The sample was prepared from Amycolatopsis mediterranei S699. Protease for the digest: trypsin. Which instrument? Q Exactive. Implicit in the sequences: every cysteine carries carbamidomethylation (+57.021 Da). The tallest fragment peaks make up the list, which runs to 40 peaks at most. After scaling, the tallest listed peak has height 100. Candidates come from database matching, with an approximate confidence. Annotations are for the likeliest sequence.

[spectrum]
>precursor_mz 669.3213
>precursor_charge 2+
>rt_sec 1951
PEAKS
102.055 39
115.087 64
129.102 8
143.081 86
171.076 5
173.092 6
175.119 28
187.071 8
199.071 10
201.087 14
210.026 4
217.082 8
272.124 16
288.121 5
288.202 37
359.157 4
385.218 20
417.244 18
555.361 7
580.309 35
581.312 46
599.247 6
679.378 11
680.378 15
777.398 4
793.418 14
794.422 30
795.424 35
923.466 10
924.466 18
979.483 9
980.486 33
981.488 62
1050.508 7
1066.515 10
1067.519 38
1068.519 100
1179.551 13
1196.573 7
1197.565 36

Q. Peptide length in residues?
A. Peptide length = 12 residues.

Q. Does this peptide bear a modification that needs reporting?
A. No modification to report.

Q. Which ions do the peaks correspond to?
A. y1 175.119; y2 288.202; y3 417.244; y4 580.309; y5 679.378; y6 793.418; y8 979.483; y9 1066.515; b2 143.081; b3 272.124; b4 359.157; a2 115.087; internal-AES 288.121; immonium E 102.055

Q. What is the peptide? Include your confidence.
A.
1. AAESGENVYEIR 0.99

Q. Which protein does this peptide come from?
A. Catalase-peroxidase (katG, A0A9R0NXZ1), residues 686 to 697.

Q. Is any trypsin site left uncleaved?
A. Zero missed sites.

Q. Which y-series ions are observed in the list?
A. y1, y2, y3, y4, y5, y6, y8 and y9.